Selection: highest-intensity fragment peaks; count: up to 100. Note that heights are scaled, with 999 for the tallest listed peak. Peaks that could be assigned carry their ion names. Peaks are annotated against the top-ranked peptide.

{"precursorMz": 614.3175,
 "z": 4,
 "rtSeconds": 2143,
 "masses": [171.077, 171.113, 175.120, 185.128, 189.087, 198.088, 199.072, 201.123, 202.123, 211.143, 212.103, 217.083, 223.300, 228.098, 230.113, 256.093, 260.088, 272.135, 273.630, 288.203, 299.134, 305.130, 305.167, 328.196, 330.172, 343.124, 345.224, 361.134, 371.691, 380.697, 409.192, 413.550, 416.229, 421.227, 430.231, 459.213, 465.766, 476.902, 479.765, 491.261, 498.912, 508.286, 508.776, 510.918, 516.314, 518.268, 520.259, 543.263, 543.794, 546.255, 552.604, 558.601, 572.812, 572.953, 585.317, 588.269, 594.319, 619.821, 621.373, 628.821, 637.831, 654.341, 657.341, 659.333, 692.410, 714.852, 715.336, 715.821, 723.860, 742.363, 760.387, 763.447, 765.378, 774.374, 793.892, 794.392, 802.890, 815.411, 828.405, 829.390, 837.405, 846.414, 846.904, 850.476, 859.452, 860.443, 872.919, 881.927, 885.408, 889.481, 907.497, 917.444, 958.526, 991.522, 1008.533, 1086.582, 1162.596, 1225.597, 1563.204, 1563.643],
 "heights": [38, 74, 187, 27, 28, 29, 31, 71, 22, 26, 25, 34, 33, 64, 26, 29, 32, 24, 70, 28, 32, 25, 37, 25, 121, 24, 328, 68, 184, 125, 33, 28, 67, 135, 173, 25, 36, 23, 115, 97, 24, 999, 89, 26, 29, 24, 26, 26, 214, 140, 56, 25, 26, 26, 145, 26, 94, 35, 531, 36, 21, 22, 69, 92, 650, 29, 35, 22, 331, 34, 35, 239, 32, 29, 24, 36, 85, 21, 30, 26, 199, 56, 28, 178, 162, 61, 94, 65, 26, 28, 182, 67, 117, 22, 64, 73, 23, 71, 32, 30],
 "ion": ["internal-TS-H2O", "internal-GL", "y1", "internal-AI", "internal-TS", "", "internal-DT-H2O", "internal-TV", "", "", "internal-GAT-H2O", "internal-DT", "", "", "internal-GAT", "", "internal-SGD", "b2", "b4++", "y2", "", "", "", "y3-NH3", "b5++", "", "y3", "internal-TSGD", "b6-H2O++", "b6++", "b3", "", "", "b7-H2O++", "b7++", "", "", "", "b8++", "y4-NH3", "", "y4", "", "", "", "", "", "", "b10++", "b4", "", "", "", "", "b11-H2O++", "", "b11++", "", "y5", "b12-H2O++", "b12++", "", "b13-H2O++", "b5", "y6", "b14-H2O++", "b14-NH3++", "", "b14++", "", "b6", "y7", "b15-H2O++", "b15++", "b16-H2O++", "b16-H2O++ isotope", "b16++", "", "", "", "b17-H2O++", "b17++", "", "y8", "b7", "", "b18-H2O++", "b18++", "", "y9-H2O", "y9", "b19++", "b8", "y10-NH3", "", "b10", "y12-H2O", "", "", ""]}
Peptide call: DRHHLTVVGATSGDTGSAAIYGLR
Chance of being right: 99%
Mods: none
Formula: C104H168N34O35
Monoisotopic mass: 2453.2411 Da
Error: -0.1 ppm
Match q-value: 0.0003
Order taken from the database: D1-R2, G9-A10, G13-D14

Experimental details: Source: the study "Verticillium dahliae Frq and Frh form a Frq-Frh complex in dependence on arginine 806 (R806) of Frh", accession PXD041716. The sample comes from Verticillium dahliae JR2. Sample details: strain: JR2; material: mycelium; medium: simulated xylem medium (liquid); time: 2 days. Digestion was done with trypsin. Instrument: Q Exactive HF (fragmentation by HCD).